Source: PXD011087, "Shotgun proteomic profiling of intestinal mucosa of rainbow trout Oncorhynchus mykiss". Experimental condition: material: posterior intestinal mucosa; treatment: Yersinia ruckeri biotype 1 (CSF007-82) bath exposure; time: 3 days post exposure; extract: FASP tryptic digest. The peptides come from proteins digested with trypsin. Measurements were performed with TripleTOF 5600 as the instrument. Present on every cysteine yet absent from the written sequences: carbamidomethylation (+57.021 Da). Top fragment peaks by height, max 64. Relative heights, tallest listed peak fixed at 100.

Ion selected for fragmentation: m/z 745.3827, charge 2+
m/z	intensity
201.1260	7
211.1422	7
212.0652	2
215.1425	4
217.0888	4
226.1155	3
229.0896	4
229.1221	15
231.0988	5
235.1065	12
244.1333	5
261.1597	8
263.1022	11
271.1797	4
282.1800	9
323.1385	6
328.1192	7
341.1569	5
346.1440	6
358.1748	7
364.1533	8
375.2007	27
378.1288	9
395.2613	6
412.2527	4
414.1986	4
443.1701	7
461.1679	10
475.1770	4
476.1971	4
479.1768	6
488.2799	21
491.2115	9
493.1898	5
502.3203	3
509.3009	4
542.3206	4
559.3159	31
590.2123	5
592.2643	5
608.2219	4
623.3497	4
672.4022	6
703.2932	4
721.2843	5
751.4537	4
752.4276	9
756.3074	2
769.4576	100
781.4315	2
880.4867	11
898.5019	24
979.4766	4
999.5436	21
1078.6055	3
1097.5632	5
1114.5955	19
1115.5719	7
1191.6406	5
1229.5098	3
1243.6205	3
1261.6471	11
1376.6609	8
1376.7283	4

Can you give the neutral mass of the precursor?
Take the m/z, subtract 1.00728, multiply what remains by 2, and you get 1488.751 Da.

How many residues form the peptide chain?
13 residues long.

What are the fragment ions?
201.1260 a2
229.1221 b2
231.0988 int TE
235.1065 int DF-CO
244.1333 y2-NH3
261.1597 y2
263.1022 int DF
282.1800 int PIA
358.1748 b3-H2O
364.1533 int FDT
375.2007 y3
378.1288 int DFD
479.1768 int DFDT
488.2799 y4
491.2115 b4
559.3159 y5
592.2643 b5
623.3497 int PIALNN
672.4022 y6
703.2932 b6-H2O
752.4276 y7-NH3
769.4576 y7
880.4867 y8-H2O
898.5019 y8
999.5436 y9
1097.5632 b10-H2O
1114.5955 y10
1115.5719 b10
1243.6205 y11-H2O
1261.6471 y11
1376.6609 y12

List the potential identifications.
IDFDTEPIALNNK
Chance of being right: 0.99

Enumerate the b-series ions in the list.
b2, b4, b5 and b10.